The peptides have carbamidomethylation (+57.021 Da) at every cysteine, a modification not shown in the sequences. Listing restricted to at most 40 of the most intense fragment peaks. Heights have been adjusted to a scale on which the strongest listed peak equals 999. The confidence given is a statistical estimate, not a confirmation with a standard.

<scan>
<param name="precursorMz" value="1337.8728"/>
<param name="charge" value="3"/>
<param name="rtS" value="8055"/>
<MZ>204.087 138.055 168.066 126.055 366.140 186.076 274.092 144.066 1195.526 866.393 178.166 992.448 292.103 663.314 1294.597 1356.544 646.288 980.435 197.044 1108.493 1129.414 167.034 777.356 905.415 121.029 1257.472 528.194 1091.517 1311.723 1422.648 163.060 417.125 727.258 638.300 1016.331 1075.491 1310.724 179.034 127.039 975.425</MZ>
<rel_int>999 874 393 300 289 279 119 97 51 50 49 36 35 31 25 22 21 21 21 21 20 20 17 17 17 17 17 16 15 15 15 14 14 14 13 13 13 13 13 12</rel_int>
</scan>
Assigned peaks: none
ID: no reliable match
Observed mass: 4010.597 Da

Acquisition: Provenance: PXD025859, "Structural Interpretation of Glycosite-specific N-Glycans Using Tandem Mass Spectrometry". Sample details: organism: Mus musculus; material: brain; treatment: untreated; extract: C18 desalting, MAX then HILIC glycopeptide enrichment. The protein sample was treated with trypsin for digestion. The instrument was Orbitrap Fusion Lumos, and the fragmentation method was HCD.